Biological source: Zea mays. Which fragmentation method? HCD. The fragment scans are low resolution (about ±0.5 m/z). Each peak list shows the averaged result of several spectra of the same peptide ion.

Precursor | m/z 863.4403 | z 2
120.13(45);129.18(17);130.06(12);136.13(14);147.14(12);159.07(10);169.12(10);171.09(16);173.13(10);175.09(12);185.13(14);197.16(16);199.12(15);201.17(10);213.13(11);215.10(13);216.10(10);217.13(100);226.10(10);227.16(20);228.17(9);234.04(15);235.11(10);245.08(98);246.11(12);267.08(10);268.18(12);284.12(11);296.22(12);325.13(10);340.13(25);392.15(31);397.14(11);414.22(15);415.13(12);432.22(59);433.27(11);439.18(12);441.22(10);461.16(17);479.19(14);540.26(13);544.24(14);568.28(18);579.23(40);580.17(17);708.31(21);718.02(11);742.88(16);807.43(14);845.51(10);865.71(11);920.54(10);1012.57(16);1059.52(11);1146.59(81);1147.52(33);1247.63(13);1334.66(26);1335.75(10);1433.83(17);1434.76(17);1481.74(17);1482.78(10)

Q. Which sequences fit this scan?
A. PFFSTPELVEFPTSK
Confidence in the match: confident

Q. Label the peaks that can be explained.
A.
* 120.13 = immonium F
* 147.14 = y1
* 217.13 = a2
* 227.16 = b2-H2O
* 234.04 = y2
* 245.08 = b2
* 392.15 = b3
* 414.22 = y4-H2O
* 432.22 = y4
* 433.27 = y4+i
* 461.16 = b4-H2O
* 479.19 = b4
* 579.23 = y5
* 708.31 = y6
* 807.43 = y7
* 920.54 = y8
* 1146.59 = y10
* 1247.63 = y11
* 1334.66 = y12
* 1335.75 = y12+i
* 1481.74 = y13
* 1482.78 = y13+i

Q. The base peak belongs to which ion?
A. Ion: a2. m/z: 217.13. Corresponds to the first 2 residues (PF), charge 1+, minus CO.

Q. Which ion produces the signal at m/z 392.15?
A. Ion b3 is the peak at m/z 392.15: the first 3 residues (PFF), charge 1+.